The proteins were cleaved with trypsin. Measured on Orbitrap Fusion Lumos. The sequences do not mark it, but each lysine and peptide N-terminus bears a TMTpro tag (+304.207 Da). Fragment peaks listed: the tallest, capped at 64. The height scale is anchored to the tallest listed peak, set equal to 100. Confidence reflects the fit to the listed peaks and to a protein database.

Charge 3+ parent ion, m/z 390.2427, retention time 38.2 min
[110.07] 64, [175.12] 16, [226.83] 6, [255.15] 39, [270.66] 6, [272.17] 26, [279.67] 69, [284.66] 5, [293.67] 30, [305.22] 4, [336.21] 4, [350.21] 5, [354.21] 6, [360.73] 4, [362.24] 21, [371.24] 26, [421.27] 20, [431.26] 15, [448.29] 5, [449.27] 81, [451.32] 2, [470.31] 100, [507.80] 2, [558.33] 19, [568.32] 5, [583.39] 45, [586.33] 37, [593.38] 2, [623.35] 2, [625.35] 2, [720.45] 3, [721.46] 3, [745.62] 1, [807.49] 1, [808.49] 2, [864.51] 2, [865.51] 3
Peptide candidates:
  GSHIVVPR - very high
Mods: only the fixed ones
Precursor error: +1.2 ppm
Share of listed intensity explained: 84%
Bond coverage: 7 of 7
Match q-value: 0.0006
Precursor neutral mass: 1167.706 Da
Fragment ions: 175.12 y1, 272.17 y2, 371.24 y3, 470.31 y4, 583.39 y5, 720.45 y6, 360.73 y6^2, 807.49 y7, 362.24 b1, 449.27 b2, 586.33 b3, 293.67 b3^2, 350.21 b4^2, 255.15 y2-NH3, 354.21 y3-NH3, 431.26 b2-H2O, 568.32 b3-H2O, 284.66 b3-H2O^2, 421.27 a2, 558.33 a3, 110.07 imm. H, 305.22 whole tag